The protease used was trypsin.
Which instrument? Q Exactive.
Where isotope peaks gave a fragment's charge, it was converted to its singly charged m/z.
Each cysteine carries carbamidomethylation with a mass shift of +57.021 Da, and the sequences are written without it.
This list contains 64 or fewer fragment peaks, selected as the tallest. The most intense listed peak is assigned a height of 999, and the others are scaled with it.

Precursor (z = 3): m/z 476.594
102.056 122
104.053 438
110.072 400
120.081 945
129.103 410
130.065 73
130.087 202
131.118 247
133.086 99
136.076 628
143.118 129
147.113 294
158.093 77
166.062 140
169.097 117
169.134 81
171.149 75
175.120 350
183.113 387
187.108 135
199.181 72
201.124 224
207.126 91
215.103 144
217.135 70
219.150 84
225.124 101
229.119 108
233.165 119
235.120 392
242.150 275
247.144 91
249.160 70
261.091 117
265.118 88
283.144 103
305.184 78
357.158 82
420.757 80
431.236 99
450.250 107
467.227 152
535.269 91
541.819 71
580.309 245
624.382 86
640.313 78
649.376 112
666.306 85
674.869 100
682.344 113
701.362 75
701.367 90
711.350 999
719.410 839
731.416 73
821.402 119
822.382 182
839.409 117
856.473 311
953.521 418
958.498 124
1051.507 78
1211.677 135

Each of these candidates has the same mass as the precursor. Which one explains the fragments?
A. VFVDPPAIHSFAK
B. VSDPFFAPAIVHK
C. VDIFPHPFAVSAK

The answer is VDIFPHPFAVSAK, option C. Totals of matched b and y ions: 3 for A, 2 for B and 6 for C.

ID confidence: 99%
Explained peaks: 110.072 -> H immonium; 120.081 -> F immonium; 129.103 -> y(1)-H2O; 130.087 -> y(1)-NH3; 147.113 -> y(1); 187.108 -> a(2); 201.124 -> y(2)-NH3; 215.103 -> b(2); 305.184 -> y(3); 719.410 -> y(7); 856.473 -> y(8); 953.521 -> y(9)